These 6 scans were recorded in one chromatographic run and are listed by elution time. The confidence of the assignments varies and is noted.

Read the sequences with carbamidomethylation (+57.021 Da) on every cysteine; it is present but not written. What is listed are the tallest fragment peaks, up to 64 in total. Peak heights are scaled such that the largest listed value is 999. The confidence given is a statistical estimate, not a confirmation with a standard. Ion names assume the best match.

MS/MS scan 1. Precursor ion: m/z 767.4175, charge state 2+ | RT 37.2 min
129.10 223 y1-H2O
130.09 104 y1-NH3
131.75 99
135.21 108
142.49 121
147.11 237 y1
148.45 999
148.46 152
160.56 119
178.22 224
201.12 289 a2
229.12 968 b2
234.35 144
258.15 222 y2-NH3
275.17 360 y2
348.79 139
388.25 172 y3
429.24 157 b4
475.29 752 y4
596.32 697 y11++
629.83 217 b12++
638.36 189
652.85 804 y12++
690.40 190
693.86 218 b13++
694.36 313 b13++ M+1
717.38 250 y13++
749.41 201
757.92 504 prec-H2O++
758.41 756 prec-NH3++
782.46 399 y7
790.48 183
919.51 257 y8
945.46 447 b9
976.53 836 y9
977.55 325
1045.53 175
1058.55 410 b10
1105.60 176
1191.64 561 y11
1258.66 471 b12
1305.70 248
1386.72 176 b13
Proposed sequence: VEISQGHGHISLQK via the M+1 peak (99%)

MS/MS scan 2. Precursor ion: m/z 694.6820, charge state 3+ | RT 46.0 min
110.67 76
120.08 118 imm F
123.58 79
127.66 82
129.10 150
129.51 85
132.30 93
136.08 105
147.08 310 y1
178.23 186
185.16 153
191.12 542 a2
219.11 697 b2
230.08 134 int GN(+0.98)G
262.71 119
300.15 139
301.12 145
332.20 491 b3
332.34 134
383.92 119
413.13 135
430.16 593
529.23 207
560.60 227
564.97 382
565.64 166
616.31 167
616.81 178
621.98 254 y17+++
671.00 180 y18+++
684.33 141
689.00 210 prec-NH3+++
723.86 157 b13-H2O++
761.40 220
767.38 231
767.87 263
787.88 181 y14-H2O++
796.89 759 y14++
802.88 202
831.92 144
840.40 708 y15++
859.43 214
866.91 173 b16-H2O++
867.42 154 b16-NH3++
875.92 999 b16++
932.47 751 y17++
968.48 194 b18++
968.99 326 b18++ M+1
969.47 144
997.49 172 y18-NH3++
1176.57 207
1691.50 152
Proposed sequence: AFLASPEHMNRPINGN(+0.98)GKQ (65%) or AFLASPEHMNRPIN(+0.98)GNGKQ (10%)

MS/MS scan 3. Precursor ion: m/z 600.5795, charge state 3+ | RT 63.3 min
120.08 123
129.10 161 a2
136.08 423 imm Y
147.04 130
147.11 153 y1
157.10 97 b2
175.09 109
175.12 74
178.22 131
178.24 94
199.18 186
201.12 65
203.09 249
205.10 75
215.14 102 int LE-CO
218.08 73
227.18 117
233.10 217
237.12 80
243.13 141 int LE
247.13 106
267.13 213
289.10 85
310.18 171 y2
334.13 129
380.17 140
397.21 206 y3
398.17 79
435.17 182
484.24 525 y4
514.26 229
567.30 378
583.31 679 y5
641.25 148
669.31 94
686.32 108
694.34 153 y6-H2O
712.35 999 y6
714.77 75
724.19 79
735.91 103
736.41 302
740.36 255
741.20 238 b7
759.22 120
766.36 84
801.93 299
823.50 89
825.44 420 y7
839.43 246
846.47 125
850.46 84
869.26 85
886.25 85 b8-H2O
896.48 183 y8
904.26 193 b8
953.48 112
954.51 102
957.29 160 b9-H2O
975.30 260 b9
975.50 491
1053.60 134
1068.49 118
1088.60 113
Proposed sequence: VGSEAEDYALEVSSYK and an iron(III) ion in place of three protons (+52.911 Da), position not fixed by the fragments (90%)

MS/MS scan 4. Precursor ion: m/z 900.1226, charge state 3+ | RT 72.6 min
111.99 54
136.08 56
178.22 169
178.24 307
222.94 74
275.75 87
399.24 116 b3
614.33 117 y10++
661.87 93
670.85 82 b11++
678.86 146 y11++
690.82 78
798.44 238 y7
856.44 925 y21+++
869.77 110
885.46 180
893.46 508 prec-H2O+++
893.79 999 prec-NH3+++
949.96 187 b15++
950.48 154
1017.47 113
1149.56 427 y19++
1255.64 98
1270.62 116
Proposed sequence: EIRPNSTVQWEELCRPWVSGPR via the M+2 peak (60%)

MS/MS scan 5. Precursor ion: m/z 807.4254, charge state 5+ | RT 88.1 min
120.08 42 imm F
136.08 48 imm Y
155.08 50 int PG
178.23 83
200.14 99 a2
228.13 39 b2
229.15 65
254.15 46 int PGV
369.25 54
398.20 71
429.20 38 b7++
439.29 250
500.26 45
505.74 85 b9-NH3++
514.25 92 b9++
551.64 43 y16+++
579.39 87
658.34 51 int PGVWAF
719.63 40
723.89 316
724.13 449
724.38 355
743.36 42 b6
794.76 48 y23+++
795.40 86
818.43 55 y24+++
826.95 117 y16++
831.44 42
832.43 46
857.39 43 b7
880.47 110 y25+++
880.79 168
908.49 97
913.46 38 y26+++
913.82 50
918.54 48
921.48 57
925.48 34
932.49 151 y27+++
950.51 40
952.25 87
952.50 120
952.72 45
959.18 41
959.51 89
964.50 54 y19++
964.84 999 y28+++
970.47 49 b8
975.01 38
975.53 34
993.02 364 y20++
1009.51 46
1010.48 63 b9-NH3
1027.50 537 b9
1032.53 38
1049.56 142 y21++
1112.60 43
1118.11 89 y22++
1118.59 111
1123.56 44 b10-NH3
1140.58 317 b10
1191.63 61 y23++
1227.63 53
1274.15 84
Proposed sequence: NLYQHSNLGIPGVWAFHIGSTSPLDNVRPATIGGDLSK via the M+1 peak (90%)

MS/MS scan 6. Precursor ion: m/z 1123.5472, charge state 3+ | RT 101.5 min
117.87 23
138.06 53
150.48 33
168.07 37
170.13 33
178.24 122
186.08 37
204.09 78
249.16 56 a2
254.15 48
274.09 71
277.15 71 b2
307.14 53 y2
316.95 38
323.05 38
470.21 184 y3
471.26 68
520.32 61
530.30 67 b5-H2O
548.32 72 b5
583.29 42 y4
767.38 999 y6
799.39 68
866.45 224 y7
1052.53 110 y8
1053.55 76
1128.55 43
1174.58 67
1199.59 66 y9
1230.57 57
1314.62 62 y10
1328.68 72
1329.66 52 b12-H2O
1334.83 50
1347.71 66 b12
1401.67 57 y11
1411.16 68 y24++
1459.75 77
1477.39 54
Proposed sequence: IYLGTPPQ(+0.98)EFTVLFDTGSSDFWVPSIYCK (45%) or IYLGTPPQEFTVLFDTGSSDFWVPSIYCK via the M+1 peak (40%)

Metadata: Digested with trypsin. Instrument = Orbitrap Fusion Lumos; fragmentation = HCD.